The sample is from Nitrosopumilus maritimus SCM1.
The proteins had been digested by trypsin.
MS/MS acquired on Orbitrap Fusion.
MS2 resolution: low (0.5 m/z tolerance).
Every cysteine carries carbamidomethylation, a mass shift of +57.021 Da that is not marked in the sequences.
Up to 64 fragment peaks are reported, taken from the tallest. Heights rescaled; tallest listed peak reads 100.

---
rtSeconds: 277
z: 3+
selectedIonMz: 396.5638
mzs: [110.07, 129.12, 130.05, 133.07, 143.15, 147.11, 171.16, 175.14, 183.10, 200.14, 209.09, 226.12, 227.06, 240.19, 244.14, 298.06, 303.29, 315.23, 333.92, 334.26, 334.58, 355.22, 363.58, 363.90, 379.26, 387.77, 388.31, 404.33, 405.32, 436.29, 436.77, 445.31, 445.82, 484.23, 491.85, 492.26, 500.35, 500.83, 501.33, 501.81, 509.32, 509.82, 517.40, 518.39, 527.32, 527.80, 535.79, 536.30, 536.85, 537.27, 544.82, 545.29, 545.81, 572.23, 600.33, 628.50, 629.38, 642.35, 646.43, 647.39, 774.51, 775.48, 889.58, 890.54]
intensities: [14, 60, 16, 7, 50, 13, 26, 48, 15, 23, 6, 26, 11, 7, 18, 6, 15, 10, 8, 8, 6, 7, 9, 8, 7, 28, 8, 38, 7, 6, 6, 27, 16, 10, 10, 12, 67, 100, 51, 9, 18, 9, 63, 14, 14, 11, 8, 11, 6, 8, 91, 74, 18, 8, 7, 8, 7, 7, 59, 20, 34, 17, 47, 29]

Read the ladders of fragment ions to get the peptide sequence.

With m/z 396.5638 and charge 3+, the precursor has a neutral mass of 1186.670 Da.

The y series goes from the C-terminus, and its starting value is water plus a proton (19.018):
y1 175.14: +156.12 = R
y2 303.29: +128.15 = K/Q
y3 404.33: +101.04 = T
y4 517.40: +113.07 = L/I
y5 646.43: +129.03 = E
y6 774.51: +128.08 = K/Q
y7 889.58: +115.07 = D
Spacing between the final y ion and MH+: 298.10 = a gap that this step does not resolve

What the steps support is {298.10}D(K/Q)ELT(K/Q)R; they leave the rest open. L is written for L/I.

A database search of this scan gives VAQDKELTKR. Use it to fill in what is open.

VAQ weighs 298.164, for the gap of 298.10.
The whole peptide comes to 1186.667 Da, against 1186.670 measured.

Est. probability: 99%
Peak labels:
175.14 → y1
303.29 → y2
404.33 → y3
517.40 → y4
646.43 → y5
774.51 → y6
387.77 → y6++
889.58 → y7
445.31 → y7++
509.32 → y8++
544.82 → y9++
171.16 → b2
436.29 → y7-H2O++
143.15 → a2
500.35 → y4-NH3 or y8-H2O++
405.32 → y3 iso1
518.39 → y4 iso1
647.39 → y5 iso1
775.48 → y6 iso1
890.54 → y7 iso1